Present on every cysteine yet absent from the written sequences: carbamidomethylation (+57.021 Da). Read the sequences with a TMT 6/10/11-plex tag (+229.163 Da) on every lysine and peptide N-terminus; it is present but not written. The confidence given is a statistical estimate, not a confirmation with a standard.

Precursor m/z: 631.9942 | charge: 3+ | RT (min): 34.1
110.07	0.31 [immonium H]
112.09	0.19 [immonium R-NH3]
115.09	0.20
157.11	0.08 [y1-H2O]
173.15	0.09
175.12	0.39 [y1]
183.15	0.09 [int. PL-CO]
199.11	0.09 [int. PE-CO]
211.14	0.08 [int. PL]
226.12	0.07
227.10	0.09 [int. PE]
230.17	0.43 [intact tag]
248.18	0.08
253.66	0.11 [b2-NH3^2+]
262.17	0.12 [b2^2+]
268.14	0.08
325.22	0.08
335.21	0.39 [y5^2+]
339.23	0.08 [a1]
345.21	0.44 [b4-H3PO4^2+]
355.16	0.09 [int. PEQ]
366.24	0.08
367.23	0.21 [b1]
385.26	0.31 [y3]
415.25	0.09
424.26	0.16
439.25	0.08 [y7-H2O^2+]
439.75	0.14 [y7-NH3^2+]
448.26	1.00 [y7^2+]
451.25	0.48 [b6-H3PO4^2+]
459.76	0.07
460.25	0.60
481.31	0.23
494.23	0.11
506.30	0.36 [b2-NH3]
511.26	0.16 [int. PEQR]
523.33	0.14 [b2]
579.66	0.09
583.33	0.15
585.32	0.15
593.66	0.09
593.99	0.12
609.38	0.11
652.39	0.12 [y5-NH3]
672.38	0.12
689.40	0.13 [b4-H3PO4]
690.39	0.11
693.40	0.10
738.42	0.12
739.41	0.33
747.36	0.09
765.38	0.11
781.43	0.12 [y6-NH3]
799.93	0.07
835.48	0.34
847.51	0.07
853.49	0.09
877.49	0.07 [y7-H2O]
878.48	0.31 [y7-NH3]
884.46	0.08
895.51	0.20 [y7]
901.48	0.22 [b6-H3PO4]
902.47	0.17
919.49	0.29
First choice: HRPS(ph)PDPEQRPLR
Probability correct: 0.99
Modified residues: phosphorylation on S4
Error: +1.8 ppm
From protein: Transcription factor ETV6 (ETV6, P41212)
Protein positions: 190-202
Species: Homo sapiens
Termini: one end was not made by the enzyme

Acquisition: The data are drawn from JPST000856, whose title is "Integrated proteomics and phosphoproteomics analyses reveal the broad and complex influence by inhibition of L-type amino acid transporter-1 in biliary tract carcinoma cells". Organism(s): Homo sapiens. Experimental condition: strain: HuCCT1; material: biliary tract cancer cells; extract: IMAC phosphopeptide enrichment. Peptides were produced with trypsin as the protease. MS instrument: Q Exactive.